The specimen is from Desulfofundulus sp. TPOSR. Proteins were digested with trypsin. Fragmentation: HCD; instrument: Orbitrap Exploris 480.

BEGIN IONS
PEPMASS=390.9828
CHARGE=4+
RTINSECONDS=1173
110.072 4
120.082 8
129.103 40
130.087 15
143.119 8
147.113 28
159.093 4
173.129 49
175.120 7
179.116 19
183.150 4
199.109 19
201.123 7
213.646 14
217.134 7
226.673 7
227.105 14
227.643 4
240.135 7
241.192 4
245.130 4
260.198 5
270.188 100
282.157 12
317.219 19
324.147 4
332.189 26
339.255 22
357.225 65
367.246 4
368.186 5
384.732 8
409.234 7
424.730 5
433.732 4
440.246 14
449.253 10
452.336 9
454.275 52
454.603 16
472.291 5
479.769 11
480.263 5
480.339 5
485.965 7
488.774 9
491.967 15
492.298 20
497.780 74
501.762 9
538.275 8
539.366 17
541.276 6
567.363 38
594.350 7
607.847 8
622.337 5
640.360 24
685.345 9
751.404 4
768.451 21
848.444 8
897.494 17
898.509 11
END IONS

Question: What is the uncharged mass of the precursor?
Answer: 1559.902 Da, obtained as 4 × (m/z − 1.00728).

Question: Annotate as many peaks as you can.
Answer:
147.113,y1
260.198,y2
317.219,y3
640.360,y5
768.451,y6
384.732,y6^2
897.494,y7
449.253,y7^2
497.780,y8^2
332.189,y8^3
491.967,y12^3
201.123,b2
357.225,b3
179.116,b3^2
454.275,b4
227.643,b4^2
567.363,b5
129.103,y1-H2O
130.087,y1-NH3
440.246,y7-H2O^2
488.774,y8-H2O^2
173.129,a2
539.366,a5
199.109,internal PE-CO
227.105,internal PE
324.147,internal WH
367.246,internal LRP
541.276,internal PEKW
110.072,Imm-H
159.093,Imm-W
492.298,y12^3 M+1

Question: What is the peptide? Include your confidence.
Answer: SLRPLPEKWHGLK, probability 99%

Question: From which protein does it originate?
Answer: Lysine--tRNA ligase (lysS, A0A6N7IPM2, Desulfofundulus thermobenzoicus), residues 141 to 153.